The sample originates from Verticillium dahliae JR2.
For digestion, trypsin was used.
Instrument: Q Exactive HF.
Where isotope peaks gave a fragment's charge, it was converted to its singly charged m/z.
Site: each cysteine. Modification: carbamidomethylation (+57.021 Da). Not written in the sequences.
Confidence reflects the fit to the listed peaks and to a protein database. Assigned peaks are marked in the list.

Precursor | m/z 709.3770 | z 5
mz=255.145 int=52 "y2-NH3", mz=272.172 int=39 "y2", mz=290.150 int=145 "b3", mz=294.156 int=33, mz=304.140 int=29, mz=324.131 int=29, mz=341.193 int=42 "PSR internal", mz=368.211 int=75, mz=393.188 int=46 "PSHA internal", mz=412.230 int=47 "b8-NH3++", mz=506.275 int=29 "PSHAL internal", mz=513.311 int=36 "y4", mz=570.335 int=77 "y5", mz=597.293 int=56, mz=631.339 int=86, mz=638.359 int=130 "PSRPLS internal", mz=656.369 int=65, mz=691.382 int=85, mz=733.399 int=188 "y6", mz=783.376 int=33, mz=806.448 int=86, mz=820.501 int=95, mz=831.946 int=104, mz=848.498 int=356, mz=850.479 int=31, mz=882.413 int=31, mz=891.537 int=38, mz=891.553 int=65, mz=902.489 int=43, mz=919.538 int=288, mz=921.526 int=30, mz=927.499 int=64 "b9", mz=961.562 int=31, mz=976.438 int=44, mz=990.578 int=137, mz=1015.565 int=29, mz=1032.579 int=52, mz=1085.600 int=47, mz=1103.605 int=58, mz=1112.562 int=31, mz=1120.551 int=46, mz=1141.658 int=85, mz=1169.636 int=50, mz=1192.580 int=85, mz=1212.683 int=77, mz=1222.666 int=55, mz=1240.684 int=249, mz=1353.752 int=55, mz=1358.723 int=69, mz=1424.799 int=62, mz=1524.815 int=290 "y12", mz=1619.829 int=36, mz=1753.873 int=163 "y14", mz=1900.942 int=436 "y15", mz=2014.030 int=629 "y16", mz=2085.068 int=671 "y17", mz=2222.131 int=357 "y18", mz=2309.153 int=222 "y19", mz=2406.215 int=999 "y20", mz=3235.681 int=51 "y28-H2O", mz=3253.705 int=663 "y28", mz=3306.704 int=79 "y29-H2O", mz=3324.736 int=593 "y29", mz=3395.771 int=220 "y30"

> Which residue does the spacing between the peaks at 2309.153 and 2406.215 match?
Subtraction gives 97.062, which matches the residue mass of proline (P) (97.053).

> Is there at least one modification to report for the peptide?
None.

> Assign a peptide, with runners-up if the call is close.
FAAPSRPLSPLPSHALFNDKTRCFVYGLQPR
Match confidence: 99%

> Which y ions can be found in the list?
y2, y4, y5, y6, y12, y14, y15, y16, y17, y18, y19, y20, y28, y29 and y30.

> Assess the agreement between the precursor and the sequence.
Theoretical m/z 709.3754; mass error +2.3 ppm.

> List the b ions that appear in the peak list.
b3 and b9.

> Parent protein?
ATP citrate synthase (BJF96_g365, A0A2J8D2Y1), residues 19 to 49.